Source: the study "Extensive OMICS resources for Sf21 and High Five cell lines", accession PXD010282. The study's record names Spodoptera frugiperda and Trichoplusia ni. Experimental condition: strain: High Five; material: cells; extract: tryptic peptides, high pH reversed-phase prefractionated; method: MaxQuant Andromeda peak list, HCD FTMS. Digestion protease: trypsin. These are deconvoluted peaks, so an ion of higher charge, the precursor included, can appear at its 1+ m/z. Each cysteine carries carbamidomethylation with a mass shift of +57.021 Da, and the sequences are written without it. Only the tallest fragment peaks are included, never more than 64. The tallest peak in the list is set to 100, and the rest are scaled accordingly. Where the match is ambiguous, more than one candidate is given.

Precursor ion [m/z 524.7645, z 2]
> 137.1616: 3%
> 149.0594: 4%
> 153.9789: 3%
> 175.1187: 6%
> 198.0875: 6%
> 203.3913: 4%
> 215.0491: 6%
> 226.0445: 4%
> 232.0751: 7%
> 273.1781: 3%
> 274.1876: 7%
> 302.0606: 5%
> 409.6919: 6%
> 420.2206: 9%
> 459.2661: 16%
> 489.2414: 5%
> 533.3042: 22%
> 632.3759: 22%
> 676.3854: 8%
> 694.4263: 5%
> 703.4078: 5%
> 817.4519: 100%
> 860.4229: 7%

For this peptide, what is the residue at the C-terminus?
Arginine, symbol R.

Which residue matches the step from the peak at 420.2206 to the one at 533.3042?
gap=113.0836; residue=leucine or isoleucine (L/I); residue mass=113.0841

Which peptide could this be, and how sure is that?
* ACGGAVLSSAR 0.99

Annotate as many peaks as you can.
175.1187 is y1, 420.2206 is y4, 533.3042 is y5, 632.3759 is y6, 703.4078 is y7, 817.4519 is y9, 489.2414 is y10^2+, 232.0751 is b2

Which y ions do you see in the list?
y1, y4, y5, y6, y7, y9 and y10.

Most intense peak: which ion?
What appears at m/z 817.4519 is y9, namely the last 9 residues (GGAVLSSAR), charge 1+.

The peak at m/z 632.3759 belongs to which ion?
Identity of m/z 632.3759: y6 - the last 6 residues (VLSSAR), charge 1+.